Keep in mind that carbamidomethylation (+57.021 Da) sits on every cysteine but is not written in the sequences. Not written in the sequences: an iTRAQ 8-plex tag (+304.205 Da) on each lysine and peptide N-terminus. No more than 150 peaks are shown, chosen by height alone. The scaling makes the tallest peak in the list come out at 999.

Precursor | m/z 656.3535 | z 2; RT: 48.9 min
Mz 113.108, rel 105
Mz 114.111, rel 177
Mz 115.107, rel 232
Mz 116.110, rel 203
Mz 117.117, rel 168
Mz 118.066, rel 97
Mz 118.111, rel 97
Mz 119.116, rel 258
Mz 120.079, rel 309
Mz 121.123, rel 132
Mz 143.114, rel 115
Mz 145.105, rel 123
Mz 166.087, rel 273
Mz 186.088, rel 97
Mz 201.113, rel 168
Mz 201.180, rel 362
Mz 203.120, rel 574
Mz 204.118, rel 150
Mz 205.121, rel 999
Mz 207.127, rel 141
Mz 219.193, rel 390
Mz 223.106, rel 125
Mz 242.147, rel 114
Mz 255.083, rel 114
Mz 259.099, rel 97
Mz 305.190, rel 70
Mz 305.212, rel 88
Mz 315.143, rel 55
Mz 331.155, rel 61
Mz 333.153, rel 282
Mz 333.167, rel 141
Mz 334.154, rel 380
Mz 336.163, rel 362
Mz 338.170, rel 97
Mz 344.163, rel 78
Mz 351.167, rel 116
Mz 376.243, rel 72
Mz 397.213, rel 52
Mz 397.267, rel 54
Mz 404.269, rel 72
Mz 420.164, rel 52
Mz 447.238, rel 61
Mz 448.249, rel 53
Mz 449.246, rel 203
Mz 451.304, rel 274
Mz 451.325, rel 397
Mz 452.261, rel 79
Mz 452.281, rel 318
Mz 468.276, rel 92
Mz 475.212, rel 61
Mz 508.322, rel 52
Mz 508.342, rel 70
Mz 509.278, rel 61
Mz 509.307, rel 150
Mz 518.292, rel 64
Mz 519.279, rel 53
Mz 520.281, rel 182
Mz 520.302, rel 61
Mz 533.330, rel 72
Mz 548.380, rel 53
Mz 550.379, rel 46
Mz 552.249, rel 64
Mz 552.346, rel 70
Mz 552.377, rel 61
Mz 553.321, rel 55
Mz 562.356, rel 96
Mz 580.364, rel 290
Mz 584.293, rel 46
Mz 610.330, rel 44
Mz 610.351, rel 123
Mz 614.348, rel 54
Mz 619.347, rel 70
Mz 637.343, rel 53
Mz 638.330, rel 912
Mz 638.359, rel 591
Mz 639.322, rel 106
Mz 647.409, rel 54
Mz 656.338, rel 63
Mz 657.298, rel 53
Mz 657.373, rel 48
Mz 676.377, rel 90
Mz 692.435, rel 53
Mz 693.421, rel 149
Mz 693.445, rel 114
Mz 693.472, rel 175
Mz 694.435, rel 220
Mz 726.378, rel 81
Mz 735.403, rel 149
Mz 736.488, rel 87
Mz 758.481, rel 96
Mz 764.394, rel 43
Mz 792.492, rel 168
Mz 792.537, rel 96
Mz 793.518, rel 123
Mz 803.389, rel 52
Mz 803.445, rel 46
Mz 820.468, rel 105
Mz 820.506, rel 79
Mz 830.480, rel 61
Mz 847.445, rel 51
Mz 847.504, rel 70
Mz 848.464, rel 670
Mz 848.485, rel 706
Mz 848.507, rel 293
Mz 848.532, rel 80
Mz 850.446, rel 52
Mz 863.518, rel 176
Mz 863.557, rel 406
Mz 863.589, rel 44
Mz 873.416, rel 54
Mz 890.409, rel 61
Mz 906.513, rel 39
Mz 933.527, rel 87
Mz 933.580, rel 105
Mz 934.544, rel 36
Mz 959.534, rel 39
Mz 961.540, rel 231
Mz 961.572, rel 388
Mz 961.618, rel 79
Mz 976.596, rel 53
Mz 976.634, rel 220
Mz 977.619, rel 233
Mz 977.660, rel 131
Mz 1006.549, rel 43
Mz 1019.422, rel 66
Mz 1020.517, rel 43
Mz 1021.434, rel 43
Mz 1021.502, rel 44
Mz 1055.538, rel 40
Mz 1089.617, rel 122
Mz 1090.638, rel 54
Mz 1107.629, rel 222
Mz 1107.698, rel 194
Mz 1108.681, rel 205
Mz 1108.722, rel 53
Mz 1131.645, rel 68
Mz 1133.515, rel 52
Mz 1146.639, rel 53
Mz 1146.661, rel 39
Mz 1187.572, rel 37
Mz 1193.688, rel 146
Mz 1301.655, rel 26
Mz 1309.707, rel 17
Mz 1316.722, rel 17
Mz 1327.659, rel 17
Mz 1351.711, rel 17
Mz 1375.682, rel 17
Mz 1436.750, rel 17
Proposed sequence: FGEPLIQGF
P(correct): 85%
Could also be: none
Modifications: only the fixed ones
Theoretical neutral mass: 1310.7177 Da
Mass error: -19.3 ppm
Bonds covered: 8 of 8
Measured neutral mass: 1310.692 Da
Order not shown by the fragments: none
Assigned peaks: reporter ion at 113.108 | reporter ion at 114.111 | reporter ion at 115.107 | reporter ion at 116.110 | reporter ion at 117.117 | reporter ion at 118.111 | reporter ion at 119.116 | reporter ion at 121.123 | y(1) at 166.087 | y(2) at 223.106 | tag ion at 305.212 | y(3) at 351.167 | b(1) at 452.281 | b(2) at 509.307 | a(3) at 610.351 | b(3) at 638.359 | b(4) at 735.403 | y(7) at 803.445 | b(5)-H2O at 830.480 | b(5) at 848.485 | b(6) at 961.572 | b(7) at 1089.617 | b(8) at 1146.639

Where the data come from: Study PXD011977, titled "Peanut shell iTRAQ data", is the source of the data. Sampled organism(s): Arachis hypogaea. Sample conditions: run type: fraction series; material: shell; extract: high-pH reversed-phase peptide fraction; itraq channels: mixed treatment conditions. The enzyme used for digestion was trypsin. The mass spectrometer was TripleTOF 5600.